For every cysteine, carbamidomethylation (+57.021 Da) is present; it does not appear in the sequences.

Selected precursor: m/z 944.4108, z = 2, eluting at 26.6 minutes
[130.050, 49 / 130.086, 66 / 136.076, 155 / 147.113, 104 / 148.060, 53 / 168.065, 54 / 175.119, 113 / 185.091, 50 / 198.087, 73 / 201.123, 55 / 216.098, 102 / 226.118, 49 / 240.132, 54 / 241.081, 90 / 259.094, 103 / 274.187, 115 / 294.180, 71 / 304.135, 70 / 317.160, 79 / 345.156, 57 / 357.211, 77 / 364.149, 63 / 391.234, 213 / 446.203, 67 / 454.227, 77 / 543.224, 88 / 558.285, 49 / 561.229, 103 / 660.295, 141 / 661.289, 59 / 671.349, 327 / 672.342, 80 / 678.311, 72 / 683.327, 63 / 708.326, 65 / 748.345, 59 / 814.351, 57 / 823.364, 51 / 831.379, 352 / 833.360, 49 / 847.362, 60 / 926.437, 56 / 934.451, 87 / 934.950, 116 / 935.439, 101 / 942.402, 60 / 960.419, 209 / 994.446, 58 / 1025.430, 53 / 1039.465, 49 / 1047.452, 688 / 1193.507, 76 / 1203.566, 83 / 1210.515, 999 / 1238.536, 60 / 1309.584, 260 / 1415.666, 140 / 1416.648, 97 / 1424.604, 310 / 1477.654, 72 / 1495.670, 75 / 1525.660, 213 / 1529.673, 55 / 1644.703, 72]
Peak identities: 175.119 -> y1 +R | 274.187 -> y2 +V | 671.349 -> y6 | 831.379 -> y7 +C | 960.419 -> y8 +E | 1047.452 -> y9 +S | 1210.515 -> y10 +Y | 1309.584 -> y11 +V | 1424.604 -> y12 +D | 1525.660 -> y13 +T | 216.098 -> b3 +GGT | 678.311 -> b7 | 814.351 -> y7-NH3 | 942.402 -> y8-H2O | 198.087 -> b3-H2O | 345.156 -> b4-H2O | 446.203 -> b5-H2O | 561.229 -> b6-H2O | 660.295 -> b7-H2O | 823.364 -> b8-H2O | 364.149 -> FTD internal | 136.076 -> immonium Y
Proposed peptide: GGTFTDVYSECPNGEVR (confidence 99%)
PTMs: only the fixed ones
Molecular formula: C79H118N22O30S
Error: -1.8 ppm
Matched intensity: 59%
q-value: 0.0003

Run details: The material is from Pocillopora acuta. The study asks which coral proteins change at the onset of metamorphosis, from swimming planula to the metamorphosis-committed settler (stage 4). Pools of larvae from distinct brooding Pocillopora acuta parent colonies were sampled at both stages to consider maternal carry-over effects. Conditions of this sample: material: whole larvae (pool of 10); time: stage 4 settler. Cleavage enzyme: trypsin. Recorded with HCD fragmentation (instrument: Q Exactive HF).